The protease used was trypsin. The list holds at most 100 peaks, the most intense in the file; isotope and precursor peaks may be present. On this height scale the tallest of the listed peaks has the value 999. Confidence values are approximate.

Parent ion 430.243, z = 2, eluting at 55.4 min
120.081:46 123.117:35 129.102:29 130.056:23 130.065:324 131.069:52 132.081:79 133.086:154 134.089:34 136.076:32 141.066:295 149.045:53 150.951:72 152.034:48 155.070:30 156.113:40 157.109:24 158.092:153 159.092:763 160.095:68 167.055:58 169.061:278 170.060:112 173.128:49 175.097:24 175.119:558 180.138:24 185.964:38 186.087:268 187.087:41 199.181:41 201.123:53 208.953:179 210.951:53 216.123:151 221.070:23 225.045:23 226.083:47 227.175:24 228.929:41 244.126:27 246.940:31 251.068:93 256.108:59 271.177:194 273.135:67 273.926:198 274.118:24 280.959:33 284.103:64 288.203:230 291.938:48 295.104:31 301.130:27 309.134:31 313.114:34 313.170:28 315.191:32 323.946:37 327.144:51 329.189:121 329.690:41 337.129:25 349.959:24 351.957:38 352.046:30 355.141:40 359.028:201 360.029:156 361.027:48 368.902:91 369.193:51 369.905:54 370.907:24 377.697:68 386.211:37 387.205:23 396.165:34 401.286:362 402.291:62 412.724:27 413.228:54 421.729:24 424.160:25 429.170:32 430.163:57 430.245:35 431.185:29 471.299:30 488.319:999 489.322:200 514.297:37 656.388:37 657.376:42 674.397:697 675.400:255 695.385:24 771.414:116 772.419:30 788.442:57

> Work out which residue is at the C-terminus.
Arginine, R.

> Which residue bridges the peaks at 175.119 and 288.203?
Taking the difference yields 113.084, in agreement with leucine or isoleucine (L/I), residue mass 113.084.

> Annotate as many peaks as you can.
157.109	y1-H2O
158.092	a2
159.092	immonium W
160.095	immonium W isotope
169.061	b2-NH3
173.128	internal-SI-CO
175.119	y1
186.087	b2
199.181	internal-IL-CO
201.123	internal-SI
227.175	internal-IL
256.108	internal-WS-H2O
271.177	y2-NH3
273.135	internal-NW-CO
274.118	internal-WS
288.203	y2
301.130	internal-NW
329.189	y5-NH3^2
329.690	y5-NH3^2 isotope
355.141	b3-NH3
369.193	internal-WSI-H2O
386.211	y6-NH3^2
387.205	internal-WSI
401.286	y3
402.291	y3 isotope
421.729	prec-NH3^2
430.245	prec^2
488.319	y4
489.322	y4 isotope
656.388	y5-H2O
657.376	y5-NH3
674.397	y5
675.400	y5 isotope
771.414	y6-NH3
772.419	y6-NH3 isotope
788.442	y6

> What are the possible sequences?
ANWSILR, 0.99